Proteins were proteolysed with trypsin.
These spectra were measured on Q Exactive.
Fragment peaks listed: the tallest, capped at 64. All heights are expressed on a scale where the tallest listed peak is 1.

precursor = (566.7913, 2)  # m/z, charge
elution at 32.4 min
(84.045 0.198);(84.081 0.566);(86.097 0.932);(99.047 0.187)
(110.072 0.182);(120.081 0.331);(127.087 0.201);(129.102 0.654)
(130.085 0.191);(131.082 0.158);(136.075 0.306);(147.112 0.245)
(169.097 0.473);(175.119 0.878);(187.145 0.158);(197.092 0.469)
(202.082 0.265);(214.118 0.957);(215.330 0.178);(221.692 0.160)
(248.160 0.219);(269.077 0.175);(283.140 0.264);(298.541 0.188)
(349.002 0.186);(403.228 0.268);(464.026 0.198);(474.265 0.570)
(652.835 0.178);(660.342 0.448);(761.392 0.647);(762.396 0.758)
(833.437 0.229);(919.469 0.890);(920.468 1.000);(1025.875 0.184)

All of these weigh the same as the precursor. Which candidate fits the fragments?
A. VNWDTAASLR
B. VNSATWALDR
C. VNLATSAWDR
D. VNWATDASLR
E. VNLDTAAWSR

Which one? B, VNSATWALDR. Matching b and y ions: 3 for A, 7 for B, 3 for C, 3 for D and 3 for E.

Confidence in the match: high
Ions assigned:
ion	m/z
immonium L/I	86.10
y1	175.12
b2-NH3	197.09
int. NS	202.08
b2	214.12
b3-H2O	283.14
y3	403.23
y4	474.27
y5	660.34
y6	761.39
y8	919.47
y8 isotope	920.47